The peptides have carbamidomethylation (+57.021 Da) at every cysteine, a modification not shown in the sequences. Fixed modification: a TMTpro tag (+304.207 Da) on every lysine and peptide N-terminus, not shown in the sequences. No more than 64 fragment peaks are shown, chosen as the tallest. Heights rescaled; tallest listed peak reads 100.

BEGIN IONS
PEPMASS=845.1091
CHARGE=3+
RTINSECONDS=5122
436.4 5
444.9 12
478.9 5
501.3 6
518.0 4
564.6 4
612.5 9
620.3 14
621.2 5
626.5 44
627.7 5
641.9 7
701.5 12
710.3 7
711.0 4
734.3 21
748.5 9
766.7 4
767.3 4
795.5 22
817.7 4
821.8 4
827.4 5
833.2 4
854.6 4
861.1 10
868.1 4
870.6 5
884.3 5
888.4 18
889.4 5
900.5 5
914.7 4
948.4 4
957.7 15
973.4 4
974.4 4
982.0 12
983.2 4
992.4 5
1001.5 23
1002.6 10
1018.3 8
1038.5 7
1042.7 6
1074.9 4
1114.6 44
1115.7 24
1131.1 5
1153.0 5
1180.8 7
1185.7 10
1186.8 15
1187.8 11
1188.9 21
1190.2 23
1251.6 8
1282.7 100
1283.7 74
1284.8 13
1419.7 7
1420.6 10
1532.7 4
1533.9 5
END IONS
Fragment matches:
mz,ion
444.9,b6++
620.3,b3
621.2,b3 13C
626.5,b9++
641.9,y12++
701.5,y13-H2O++
710.3,y13++
734.3,b4
748.5,b11++
795.5,y7
861.1,b14-H2O++
888.4,b6
889.4,b6 13C
900.5,y17++
957.7,y18++
1001.5,b7
1002.6,b7 13C
1038.5,y10
1114.6,b8
1115.7,b8 13C
1185.7,y11
1251.6,b9
1282.7,y12
1283.7,y12 13C
1419.7,y13
1532.7,y14
Candidate: EADNPGILHPFGSVPFGYGVR, very strong
Modifications: only the fixed ones
Molecular formula: C111[13C]7H174N28[15N]2O32
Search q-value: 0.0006
Source protein: Sterol 26-hydroxylase, mitochondrial (Cyp27a1, Q9DBG1)

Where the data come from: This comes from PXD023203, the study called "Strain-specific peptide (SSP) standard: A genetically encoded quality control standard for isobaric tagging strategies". The specimen is from Mus musculus. The sample: material: liver; mixed channels: liver from 8 mouse strains (129S1/SvImJ, A/J, C57BL/6J, CAST/EiJ, NOD/ShiLtJ, NZO/HlLtJ, PWK/PhJ, WSB/EiJ). Digest: trypsin. Recorded with CID fragmentation (instrument: Orbitrap Eclipse). Fragment masses are of low resolution, good to about 0.5 m/z.